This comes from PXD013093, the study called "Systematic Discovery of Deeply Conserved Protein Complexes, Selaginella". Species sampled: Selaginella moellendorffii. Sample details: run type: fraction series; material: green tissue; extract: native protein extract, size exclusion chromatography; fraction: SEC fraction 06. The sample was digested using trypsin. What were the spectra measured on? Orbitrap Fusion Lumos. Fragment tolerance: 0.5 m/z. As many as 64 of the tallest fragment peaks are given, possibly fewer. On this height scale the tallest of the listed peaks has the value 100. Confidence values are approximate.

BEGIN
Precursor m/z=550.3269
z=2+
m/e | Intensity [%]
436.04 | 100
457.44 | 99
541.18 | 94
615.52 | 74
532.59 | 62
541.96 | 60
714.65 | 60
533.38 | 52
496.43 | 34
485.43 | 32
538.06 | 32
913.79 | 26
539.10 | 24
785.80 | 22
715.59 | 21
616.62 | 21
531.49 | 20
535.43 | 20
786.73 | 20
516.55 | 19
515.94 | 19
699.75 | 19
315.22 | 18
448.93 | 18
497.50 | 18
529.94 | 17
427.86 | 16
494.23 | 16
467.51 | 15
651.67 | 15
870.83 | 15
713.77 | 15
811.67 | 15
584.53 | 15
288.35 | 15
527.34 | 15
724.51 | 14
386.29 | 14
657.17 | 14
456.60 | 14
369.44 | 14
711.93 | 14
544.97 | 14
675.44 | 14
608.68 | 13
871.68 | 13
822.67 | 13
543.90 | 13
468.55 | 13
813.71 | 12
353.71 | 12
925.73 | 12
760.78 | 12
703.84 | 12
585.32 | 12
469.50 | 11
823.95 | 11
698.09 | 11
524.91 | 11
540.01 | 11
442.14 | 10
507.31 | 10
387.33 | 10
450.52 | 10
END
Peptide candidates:
#1 SVQAVVDLLR	0.99
PTMs: none
Cleavages seen: 7 of 9
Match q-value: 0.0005
Source protein: Uncharacterized protein (SELMODRAFT_445079, D8SFE9)
Position in protein: 1012-1021
Residues whose order the peaks leave open: S1-V2, D7-L8
Fragment ions:
m/z 288.35: y2
m/z 315.22: b3
m/z 369.44: b4-NH3
m/z 386.29: b4
m/z 457.44: y8++
m/z 467.51: b5-H2O
m/z 485.43: b5
m/z 516.55: y4
m/z 541.18: precursor-H2O++
m/z 584.53: b6
m/z 615.52: y5
m/z 616.62: y5 isotope
m/z 714.65: y6
m/z 715.59: y6 isotope
m/z 785.80: y7
m/z 913.79: y8
m/z 925.73: b9